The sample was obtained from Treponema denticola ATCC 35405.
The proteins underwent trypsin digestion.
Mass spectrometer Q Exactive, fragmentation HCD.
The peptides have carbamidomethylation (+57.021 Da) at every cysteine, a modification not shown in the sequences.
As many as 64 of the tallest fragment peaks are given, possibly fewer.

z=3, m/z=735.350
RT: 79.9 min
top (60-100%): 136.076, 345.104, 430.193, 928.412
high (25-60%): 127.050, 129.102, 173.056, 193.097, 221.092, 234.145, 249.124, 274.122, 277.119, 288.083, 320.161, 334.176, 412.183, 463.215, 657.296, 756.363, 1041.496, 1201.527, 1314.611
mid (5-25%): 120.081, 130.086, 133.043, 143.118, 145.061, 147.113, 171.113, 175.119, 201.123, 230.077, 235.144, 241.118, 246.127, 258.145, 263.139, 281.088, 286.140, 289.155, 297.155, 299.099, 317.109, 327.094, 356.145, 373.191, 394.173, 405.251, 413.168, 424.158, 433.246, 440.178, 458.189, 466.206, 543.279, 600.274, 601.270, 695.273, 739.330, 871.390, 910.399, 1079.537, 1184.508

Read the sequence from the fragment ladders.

A precursor at m/z 735.350 with charge 3+ means a neutral mass of 2203.028 Da.

y ions: C-terminus first, starting mass water plus a proton (19.018):
y1 147.113: +128.095 = K
y2 234.145: +87.032 = S
y4 463.215: +229.070 = tentatively D + N, order unknown
y5 600.274: +137.059 = H
y6 657.296: +57.022 = G
y7 756.363: +99.067 = V
y8 871.390: +115.027 = D
y9 928.412: +57.022 = G
y10 1041.496: +113.084 = L/I
y11 1201.527: +160.031 = C(+57.02)
y12 1314.611: +113.084 = L/I
MH+ - last y ion: 889.42 = a gap of unknown composition

Start at 1.007 (a proton) and follow the b series from the N-terminus:
b2 173.056: +172.049 = tentatively D + G, order unknown
b3 288.083: +115.027 = D
b4 345.104: +57.021 = G
b5 458.189: +113.085 = L/I

From b 458.189, y 1314.611 and the neutral mass: 432.24 = a gap of unknown composition

Combined: (172.049 Da)DGL(432.24 Da)LCLGDVGH(229.070 Da)SK. These steps give only the mass of each gap. Mass does not tell L from I, so L stands for either.

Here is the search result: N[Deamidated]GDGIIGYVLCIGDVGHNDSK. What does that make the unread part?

N[Deamidated]G weighs 172.048, for the gap of 172.049.
IGYV weighs 432.237, for the gap of 432.24.
ND weighs 229.070, for the gap of 229.070.
Total: 2203.022 Da calculated, 2203.028 Da from the precursor.

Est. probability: 0.98
Fragment annotation: 147.113 = y1; 234.145 = y2; 463.215 = y4; 600.274 = y5; 657.296 = y6; 756.363 = y7; 871.390 = y8; 928.412 = y9; 1041.496 = y10; 1201.527 = y11; 601.270 = y11^2+; 1314.611 = y12; 173.056 = b2; 288.083 = b3; 345.104 = b4; 458.189 = b5; 129.102 = y1-18; 130.086 = y1-17; 910.399 = y9-18; 1184.508 = y11-17; 327.094 = b4-18; 440.178 = b5-18; 145.061 = a2; 317.109 = a4; 430.193 = a5; 143.118 = internal GI-28; 171.113 = internal GI; 193.097 = internal GY-28; 221.092 = internal GY; 230.077 = internal ND; 235.144 = internal YV-28; 246.127 = internal LC-28; 263.139 = internal YV; 274.122 = internal LC; 286.140 = internal DGI; 320.161 = internal GYV; 334.176 = internal IGY; 373.191 = internal VLC; 424.158 = internal GHND; 433.246 = internal IGYV; 133.043 = immonium C(cam); 136.076 = immonium Y